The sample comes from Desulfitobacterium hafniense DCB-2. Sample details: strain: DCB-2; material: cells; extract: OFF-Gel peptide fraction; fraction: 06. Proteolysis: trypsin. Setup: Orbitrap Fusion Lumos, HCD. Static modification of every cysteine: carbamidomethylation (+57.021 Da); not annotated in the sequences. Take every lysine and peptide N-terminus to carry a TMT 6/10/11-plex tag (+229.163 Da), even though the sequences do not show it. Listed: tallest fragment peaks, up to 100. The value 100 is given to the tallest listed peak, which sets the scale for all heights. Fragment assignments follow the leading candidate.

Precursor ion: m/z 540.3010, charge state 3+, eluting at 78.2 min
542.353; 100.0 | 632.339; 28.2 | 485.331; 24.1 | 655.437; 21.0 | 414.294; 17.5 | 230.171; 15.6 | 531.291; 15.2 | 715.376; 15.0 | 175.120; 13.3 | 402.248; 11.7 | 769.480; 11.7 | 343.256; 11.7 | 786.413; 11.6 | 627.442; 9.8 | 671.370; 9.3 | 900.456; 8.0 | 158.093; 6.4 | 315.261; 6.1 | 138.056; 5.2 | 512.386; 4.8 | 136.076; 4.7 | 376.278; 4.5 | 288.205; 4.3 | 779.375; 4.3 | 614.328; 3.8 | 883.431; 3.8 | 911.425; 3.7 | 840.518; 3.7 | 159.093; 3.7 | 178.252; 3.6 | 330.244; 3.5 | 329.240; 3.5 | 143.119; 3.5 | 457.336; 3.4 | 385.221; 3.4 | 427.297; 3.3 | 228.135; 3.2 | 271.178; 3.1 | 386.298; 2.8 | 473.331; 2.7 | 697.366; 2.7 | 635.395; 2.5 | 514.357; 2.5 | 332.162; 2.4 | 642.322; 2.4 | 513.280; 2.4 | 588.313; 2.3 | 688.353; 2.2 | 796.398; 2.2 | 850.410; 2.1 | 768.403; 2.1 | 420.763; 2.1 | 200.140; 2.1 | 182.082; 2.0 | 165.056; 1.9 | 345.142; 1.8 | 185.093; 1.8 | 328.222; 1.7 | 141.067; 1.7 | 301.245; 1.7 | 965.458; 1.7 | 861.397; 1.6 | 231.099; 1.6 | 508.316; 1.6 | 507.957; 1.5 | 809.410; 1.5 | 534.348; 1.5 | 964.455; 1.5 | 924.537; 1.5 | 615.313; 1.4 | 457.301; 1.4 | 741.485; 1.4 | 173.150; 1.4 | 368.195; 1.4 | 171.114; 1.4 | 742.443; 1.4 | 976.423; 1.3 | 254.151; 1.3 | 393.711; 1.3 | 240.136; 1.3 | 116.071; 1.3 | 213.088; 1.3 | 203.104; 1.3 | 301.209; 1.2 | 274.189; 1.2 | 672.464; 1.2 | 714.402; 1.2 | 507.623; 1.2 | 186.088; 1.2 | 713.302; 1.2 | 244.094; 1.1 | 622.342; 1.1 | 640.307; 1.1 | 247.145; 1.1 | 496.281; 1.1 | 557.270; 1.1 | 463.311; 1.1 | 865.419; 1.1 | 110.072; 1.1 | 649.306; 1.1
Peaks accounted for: 143.119 = int(GI-CO), 158.093 = y(1)-NH3+, 171.114 = int(GI), 175.120 = y(1)+, 186.088 = int(NA), 200.140 = int(IN-CO), 203.104 = int(TE-CO), 213.088 = int(TE-H2O), 228.135 = int(IN), 230.171 = tag ion, 231.099 = int(TE), 244.094 = int(EN), 271.178 = y(2)-NH3+, 288.205 = y(2)+, 315.261 = a(1)+, 343.256 = b(1)+, 345.142 = int(TEN), 385.221 = y(3)-NH3+, 386.298 = a(2)+, 402.248 = y(3)+, 414.294 = b(2)+, 457.336 = a(3)+, 485.331 = b(3)+, 513.280 = y(4)-H2O+, 514.357 = a(4)+, 531.291 = y(4)+, 542.353 = b(4)+, 614.328 = y(5)-H2O+, 615.313 = y(5)-NH3+, 627.442 = a(5)+, 632.339 = y(5)+, 655.437 = b(5)+, 715.376 = y(6)-CH4SO+, 741.485 = a(6)+, 769.480 = b(6)+, 779.375 = y(6)+, 786.413 = y(7)-CH4SO+, 840.518 = b(7)+, 850.410 = y(7)+, 900.456 = y(8)-CH4SO+, 964.455 = y(8)+, 965.458 = y(8)+ 13C
Potential peptides:
- LAAGINAM[Oxidation]TENLR - 99%
Modifications: oxidation on M8
Calculated monoisotopic mass: 1617.8711 Da
Precursor error: +6.2 ppm
Matched intensity: 75%
Bonds covered: 12 of 12
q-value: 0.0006
Organism: Desulfitobacterium hafniense
Neutral mass: 1617.881 Da
Residues the ladder does not order: none